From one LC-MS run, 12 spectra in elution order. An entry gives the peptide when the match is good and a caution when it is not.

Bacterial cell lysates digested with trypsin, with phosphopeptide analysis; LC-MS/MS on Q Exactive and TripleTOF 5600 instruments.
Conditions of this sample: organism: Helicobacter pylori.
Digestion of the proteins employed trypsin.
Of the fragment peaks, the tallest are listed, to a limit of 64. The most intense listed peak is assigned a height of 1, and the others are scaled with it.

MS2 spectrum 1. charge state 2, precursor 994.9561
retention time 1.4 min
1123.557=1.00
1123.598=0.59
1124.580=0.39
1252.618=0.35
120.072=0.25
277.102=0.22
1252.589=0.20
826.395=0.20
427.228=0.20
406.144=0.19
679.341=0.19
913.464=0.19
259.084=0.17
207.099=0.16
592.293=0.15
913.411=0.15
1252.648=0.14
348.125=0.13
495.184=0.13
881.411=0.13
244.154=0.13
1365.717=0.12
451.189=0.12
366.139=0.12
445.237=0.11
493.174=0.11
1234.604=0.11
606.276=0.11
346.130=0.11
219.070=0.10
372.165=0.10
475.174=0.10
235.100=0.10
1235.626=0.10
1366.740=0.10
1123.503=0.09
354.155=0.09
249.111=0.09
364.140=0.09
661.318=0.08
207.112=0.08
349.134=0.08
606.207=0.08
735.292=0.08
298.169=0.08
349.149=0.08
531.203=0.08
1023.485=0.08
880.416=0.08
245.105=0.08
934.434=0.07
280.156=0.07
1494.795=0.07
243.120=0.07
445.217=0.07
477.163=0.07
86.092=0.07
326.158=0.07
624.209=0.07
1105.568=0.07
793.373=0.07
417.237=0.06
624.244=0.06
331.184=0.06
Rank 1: MSFEELEPLSFSFNSPK
Posterior probability: 90%
Competing matches: nothing close
Modified residues: none; Chemical formula: C91H133N19O29S; Explained intensity: 26%; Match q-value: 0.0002
Fragment assignments: 349.149 -> internal-SFN, 427.228 -> y4-H2O, 445.237 -> y4, 495.184 -> b4, 624.244 -> b5, 661.318 -> y6-H2O, 679.341 -> y6, 826.395 -> y7, 1105.568 -> y10-H2O, 1123.598 -> y10, 1234.604 -> y11-H2O, 1252.618 -> y11, 1365.717 -> y12

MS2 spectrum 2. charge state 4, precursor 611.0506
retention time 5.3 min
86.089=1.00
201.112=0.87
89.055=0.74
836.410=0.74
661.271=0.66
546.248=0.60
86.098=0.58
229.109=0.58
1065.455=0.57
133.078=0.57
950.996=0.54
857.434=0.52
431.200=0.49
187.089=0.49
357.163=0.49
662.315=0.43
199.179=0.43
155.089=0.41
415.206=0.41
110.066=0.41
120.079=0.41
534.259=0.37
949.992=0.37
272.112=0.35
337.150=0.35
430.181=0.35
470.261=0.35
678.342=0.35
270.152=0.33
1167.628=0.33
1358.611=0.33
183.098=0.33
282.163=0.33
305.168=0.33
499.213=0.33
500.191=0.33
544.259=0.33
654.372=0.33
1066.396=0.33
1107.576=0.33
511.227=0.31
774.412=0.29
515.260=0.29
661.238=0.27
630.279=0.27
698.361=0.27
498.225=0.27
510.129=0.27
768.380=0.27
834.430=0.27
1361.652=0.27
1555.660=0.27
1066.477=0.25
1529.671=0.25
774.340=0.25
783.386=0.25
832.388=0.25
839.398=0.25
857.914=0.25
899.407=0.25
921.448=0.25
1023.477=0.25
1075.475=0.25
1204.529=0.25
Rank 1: SGVDAISVGALIHQATFIDMHMK
Posterior probability: 90%
Competing matches: nothing close
Modified residues: none; Chemical formula: C107H173N29O32S2; Explained intensity: 23%; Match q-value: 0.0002
Fragment assignments: 86.098 -> imm. L/I, 120.079 -> imm. F, 415.206 -> y3, 430.181 -> b5, 546.248 -> y4, 661.271 -> y5, 768.380 -> b9-H2O, 774.340 -> y6, 834.430 -> b17 2+, 857.434 -> b10, 921.448 -> y7, 949.992 -> y17 2+, 1075.475 -> y9-H2O, 1204.529 -> y10-NH3, 1358.611 -> y11

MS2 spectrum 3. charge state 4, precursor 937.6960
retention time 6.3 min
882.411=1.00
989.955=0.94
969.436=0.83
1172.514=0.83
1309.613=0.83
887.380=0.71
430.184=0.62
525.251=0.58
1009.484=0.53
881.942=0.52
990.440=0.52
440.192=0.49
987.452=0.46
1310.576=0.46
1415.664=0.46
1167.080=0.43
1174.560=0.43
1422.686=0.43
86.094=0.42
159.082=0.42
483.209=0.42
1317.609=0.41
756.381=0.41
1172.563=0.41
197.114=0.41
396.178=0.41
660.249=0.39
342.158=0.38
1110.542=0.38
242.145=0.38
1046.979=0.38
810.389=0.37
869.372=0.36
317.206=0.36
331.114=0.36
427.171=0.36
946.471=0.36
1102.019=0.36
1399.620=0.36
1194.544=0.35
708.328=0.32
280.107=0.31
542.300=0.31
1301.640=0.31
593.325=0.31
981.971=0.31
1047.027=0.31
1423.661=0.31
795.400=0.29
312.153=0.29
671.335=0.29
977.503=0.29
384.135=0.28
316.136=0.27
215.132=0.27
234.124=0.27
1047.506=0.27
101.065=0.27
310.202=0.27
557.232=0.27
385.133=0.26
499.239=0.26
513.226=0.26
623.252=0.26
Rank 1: NGSWSQGGLVSENVLQISEGSPVLHYGQAC(+57.02)FEGLK
Posterior probability: 45%
Competing matches: NGSWSQGGLVSENVLQLSEGSPVLHYGQAC(+57.02)FEGLK (confidence 45%)
Fragment assignments, assuming the first: 86.094 -> imm. L/I, 427.171 -> b4-H2O, 593.325 -> y5, 881.942 -> y16 2+, 946.471 -> y17 2+, 969.436 -> b10-NH3, 989.955 -> y18 2+, 1009.484 -> y9, 1102.019 -> y20-NH3 2+, 1110.542 -> y20 2+, 1167.080 -> y21 2+, 1172.563 -> y10, 1309.613 -> y11, 1415.664 -> b14, 1422.686 -> y12

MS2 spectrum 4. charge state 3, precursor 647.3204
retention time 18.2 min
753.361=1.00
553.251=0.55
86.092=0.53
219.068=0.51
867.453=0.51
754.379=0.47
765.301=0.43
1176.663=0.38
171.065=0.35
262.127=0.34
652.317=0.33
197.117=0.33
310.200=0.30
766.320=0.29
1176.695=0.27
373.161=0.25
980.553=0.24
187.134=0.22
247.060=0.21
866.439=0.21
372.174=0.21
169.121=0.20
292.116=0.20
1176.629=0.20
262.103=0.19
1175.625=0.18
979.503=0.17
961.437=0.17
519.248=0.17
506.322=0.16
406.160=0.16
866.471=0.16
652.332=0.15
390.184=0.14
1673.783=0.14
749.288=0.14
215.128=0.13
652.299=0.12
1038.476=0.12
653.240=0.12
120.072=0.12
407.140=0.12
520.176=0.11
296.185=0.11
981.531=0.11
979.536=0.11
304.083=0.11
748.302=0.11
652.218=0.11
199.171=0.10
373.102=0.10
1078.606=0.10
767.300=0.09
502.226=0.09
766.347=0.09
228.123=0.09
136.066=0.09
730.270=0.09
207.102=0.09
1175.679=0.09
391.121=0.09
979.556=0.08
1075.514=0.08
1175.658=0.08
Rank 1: DMGSFNIPVIITVYQDK
Posterior probability: 90%
Competing matches: nothing close
Modified residues: none; Chemical formula: C88H138N20O27S; Explained intensity: 22%; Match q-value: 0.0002
Fragment assignments: 373.161 -> y3-NH3, 391.121 -> b4, 520.176 -> b5-H2O, 553.251 -> y4, 652.332 -> y5, 748.302 -> b7-NH3, 753.361 -> y6, 866.471 -> y7, 961.437 -> b9, 979.536 -> y8, 1078.606 -> y9, 1175.658 -> y10

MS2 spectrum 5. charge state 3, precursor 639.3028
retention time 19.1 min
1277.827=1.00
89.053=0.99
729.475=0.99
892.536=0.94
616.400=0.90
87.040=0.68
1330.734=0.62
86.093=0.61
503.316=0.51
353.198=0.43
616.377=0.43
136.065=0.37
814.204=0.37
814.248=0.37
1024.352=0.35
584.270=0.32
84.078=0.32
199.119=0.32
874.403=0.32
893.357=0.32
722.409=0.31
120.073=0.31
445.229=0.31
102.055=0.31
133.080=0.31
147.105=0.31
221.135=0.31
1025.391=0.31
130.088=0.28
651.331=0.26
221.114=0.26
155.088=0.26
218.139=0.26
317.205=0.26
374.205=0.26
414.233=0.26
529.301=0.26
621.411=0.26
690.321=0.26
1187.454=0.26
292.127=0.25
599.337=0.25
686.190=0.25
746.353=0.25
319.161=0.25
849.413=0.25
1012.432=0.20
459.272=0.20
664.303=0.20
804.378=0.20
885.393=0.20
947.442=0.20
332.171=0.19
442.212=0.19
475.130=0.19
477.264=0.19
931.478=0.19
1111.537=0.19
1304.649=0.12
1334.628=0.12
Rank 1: MC(+57.02)DYDEPLYLISVVAK
Posterior probability: 90%
Competing matches: nothing close
Modified residues: carbamidomethylation on C2; Chemical formula: C86H134N18O27S2; Explained intensity: 25%; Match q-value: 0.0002
Fragment assignments: 102.055 -> imm. E, 130.088 -> y1-NH3, 374.205 -> internal-PLY, 503.316 -> y5, 616.377 -> y11 2+, 616.400 -> y6, 729.475 -> y7, 814.248 -> b6, 892.536 -> y8, 1187.454 -> b9

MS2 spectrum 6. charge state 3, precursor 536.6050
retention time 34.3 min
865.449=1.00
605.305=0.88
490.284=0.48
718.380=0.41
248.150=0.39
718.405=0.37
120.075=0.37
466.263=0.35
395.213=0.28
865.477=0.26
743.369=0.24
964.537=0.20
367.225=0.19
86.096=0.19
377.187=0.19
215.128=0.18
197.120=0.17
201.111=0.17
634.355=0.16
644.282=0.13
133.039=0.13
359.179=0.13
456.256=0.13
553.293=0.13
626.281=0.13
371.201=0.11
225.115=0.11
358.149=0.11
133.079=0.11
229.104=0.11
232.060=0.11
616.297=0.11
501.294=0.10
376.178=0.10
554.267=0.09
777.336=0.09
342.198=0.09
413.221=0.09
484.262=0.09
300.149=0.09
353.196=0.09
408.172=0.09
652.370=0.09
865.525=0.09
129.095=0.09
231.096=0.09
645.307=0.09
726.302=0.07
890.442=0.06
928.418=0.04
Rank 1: ELGLAC(+57.02)VFLDLETK
Posterior probability: 90%
Competing matches: nothing close
Modified residues: carbamidomethylation on C6; Chemical formula: C72H118N16O23S; Explained intensity: 33%; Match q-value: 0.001
Fragment assignments: 86.096 -> imm. L/I, 466.263 -> b5-H2O, 490.284 -> y4, 554.267 -> y9-NH3 2+, 605.305 -> y5, 718.405 -> y6, 743.369 -> b7, 865.477 -> y7, 890.442 -> b8, 964.537 -> y8

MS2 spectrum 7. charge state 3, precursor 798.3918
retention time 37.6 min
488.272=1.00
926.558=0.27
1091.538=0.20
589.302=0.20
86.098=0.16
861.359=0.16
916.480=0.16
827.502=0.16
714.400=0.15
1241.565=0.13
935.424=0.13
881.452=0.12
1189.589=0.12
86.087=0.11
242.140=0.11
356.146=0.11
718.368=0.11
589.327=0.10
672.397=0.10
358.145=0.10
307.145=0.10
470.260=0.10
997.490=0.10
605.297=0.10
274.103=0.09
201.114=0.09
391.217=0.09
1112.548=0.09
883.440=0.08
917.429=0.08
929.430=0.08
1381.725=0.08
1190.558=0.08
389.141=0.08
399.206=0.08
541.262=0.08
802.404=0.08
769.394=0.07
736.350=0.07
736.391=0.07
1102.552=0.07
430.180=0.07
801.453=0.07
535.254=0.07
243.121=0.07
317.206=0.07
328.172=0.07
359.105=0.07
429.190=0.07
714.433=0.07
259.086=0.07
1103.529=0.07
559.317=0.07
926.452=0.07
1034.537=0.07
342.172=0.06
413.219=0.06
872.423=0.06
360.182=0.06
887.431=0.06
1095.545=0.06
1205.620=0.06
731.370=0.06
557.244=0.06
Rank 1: FPIFQGGMGVGISWDELAGNVAK
Posterior probability: 90%
Competing matches: nothing close
Modified residues: none; Chemical formula: C110H165N27O31S; Explained intensity: 16%; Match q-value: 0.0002
Fragment assignments: 86.098 -> imm. L/I, 559.317 -> y6, 672.397 -> y7, 801.453 -> y8, 872.423 -> y18-NH3 2+, 916.480 -> y9, 917.429 -> b9-H2O, 1091.538 -> b11, 1102.552 -> y10, 1189.589 -> y11

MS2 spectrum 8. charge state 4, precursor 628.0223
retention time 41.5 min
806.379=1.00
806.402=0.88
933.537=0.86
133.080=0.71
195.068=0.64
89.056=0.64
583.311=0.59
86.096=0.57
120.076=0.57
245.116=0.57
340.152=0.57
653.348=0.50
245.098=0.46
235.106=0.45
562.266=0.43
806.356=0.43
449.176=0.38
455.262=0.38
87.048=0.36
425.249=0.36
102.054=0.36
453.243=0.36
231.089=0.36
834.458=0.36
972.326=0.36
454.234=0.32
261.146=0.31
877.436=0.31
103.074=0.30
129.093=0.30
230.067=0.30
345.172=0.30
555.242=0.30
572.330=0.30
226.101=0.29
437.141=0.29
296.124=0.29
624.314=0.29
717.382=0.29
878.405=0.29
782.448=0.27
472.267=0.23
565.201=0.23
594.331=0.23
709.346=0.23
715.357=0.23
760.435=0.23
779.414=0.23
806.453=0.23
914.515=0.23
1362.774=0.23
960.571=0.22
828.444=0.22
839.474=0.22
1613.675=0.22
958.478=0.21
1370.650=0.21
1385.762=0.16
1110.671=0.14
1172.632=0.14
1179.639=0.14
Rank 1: QC(+57.02)EFYNFLVGMNEAPFIC(+57.02)NR
Posterior probability: 90%
Competing matches: nothing close
Modified residues: carbamidomethylation on C2 and carbamidomethylation on C18; Chemical formula: C111H161N29O32S3; Explained intensity: 14%; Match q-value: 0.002
Fragment assignments: 86.096 -> imm. L/I, 102.054 -> imm. E, 562.266 -> y4, 565.201 -> b4, 709.346 -> y5, 806.402 -> y6, 877.436 -> y7

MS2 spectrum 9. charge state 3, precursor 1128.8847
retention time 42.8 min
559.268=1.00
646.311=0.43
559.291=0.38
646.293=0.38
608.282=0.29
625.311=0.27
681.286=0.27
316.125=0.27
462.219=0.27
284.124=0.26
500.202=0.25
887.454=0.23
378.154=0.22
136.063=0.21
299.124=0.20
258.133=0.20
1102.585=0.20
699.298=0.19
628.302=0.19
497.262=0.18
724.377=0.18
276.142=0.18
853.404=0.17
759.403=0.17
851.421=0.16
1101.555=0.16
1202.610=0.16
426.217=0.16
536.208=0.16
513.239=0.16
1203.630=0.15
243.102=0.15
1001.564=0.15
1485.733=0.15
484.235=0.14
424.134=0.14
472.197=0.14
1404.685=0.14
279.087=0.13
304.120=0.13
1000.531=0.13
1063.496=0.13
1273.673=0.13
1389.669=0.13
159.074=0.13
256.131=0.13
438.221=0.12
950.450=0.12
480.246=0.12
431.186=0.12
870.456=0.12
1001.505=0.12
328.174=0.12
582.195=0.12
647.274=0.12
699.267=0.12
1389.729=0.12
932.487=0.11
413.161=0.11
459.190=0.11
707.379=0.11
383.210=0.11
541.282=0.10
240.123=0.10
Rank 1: VDYYGTPTALNQVGSVMSLDATTLQISPWEK
Posterior probability: 30%
Competing matches: VDYYGTPTALNQVGSVMSLDATTIQISPWEK (confidence 30%); anything else (confidence 40%)
Fragment assignments, assuming the first: 541.282 -> y4-H2O, 559.291 -> y4, 628.302 -> y5-H2O, 646.311 -> y5, 681.286 -> b6-H2O, 699.298 -> b6, 759.403 -> y6, 851.421 -> y15-H2O 2+, 887.454 -> y7, 1000.531 -> y8, 1063.496 -> b10-H2O, 1273.673 -> y11, 1404.685 -> b13-H2O

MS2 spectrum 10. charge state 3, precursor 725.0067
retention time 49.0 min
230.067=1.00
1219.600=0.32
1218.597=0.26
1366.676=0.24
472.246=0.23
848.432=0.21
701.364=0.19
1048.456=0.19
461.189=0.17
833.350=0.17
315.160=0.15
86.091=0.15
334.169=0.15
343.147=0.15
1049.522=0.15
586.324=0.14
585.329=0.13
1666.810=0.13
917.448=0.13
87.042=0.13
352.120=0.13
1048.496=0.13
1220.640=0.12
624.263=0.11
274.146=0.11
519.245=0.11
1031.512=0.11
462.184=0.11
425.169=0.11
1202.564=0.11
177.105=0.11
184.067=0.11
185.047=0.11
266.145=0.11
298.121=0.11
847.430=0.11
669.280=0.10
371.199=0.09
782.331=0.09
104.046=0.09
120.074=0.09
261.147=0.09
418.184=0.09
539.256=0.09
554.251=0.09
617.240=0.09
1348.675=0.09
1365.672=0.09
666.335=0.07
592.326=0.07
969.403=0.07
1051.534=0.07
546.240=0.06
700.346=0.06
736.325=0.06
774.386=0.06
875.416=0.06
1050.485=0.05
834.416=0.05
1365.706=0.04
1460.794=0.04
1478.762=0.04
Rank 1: NNLYGM(+15.99)VFGLNSFDITSHK
Posterior probability: 90%
Competing matches: nothing close
Modified residues: oxidation on M6; Chemical formula: C97H145N25O30S; Explained intensity: 17%; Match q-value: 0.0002
Fragment assignments: 371.199 -> y3, 472.246 -> y4, 585.329 -> y5, 847.430 -> y7, 1048.496 -> y9, 1218.597 -> y11, 1219.600 -> y11 isotope, 1365.672 -> y12

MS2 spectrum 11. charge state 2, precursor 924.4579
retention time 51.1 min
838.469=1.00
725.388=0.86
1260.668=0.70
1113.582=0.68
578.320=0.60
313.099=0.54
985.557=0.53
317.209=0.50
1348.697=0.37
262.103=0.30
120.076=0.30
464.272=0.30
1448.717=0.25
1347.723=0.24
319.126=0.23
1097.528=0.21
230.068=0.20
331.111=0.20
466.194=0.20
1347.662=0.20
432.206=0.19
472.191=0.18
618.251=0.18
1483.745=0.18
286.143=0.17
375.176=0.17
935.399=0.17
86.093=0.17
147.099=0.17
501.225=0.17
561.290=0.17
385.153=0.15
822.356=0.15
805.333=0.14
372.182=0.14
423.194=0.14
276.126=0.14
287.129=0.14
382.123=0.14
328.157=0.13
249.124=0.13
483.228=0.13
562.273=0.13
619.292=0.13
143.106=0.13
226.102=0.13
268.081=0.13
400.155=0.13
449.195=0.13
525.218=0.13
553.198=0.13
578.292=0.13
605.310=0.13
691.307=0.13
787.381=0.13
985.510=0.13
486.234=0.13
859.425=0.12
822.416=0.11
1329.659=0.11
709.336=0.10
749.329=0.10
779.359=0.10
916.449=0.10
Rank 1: AVDNTSFQFLFNFGLK
Posterior probability: 90%
Competing matches: nothing close
Modified residues: none; Chemical formula: C88H126N20O24; Explained intensity: 42%; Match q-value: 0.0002
Fragment assignments: 86.093 -> imm. L/I, 286.143 -> b3, 317.209 -> y3, 483.228 -> b5-H2O, 501.225 -> b5, 561.290 -> y5-NH3, 578.320 -> y5, 725.388 -> y6, 838.469 -> y7, 985.557 -> y8, 1113.582 -> y9, 1260.668 -> y10, 1347.723 -> y11, 1448.717 -> y12

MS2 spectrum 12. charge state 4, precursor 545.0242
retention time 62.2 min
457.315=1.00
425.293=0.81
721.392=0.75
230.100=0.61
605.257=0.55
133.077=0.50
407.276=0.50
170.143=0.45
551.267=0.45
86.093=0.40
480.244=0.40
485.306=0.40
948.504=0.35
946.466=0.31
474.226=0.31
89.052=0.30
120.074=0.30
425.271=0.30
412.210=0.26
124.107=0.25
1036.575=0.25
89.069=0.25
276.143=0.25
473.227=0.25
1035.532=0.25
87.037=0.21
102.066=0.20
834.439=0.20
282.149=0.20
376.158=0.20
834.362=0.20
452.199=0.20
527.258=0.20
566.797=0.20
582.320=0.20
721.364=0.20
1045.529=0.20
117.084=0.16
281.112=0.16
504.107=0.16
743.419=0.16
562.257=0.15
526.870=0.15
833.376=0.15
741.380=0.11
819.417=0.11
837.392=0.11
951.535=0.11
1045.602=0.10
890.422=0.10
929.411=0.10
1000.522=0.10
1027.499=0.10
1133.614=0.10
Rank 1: TQMPFLDLVPSNLGLAGFEK
Posterior probability: 90%
Competing matches: nothing close
Modified residues: none; Chemical formula: C100H157N23O29S; Explained intensity: 25%; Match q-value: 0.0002
Fragment assignments: 86.093 -> imm. L/I, 276.143 -> y5 2+, 480.244 -> y4, 551.267 -> y5, 566.797 -> y11 2+, 721.392 -> y7, 833.376 -> b7, 946.466 -> b8, 948.504 -> y9, 1027.499 -> b9-H2O, 1035.532 -> y10, 1045.529 -> b9